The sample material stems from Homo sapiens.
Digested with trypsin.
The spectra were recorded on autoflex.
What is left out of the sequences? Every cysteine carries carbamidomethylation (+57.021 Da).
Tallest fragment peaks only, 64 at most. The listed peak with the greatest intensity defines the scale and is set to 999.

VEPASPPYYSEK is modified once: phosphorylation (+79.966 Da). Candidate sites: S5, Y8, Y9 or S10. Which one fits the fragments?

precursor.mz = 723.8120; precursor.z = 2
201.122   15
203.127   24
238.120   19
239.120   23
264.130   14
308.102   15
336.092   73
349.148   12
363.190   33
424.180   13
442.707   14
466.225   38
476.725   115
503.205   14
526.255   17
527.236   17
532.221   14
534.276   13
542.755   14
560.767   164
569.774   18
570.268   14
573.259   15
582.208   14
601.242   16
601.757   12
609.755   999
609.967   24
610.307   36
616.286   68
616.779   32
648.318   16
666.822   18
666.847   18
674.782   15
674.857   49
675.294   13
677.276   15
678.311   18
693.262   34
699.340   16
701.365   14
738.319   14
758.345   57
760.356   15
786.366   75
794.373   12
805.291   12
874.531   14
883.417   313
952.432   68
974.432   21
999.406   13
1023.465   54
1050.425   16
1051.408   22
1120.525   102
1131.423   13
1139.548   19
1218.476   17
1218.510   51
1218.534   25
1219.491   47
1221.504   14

Evidence: y6 at 786.366 and y7 at 883.417. Fits S5. Does not fit Y8. The assignment to S5 agrees with y4 at 526.255, y6 at 786.366 and y7 at 883.417, while the assignment to Y9 does not. S5, not S10, is consistent with y3 at 363.190, y6 at 786.366 and y7 at 883.417. The site turns out to be S5: VEPAS(+79.97)PPYYSEK.

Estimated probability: 99%
Marked peaks: 363.190 y3, 526.255 y4, 786.366 y6, 883.417 y7, 1050.425 y8, 1218.510 y10, 609.755 y10++, 952.432 y8-H3PO4, 476.725 y8-H3PO4++, 1023.465 y9-H3PO4, 1120.525 y10-H3PO4, 560.767 y10-H3PO4++, 601.242 y10-NH3++, 466.225 b5-H3PO4, 201.122 a2, 693.262 int. PAS(+79.97)PPY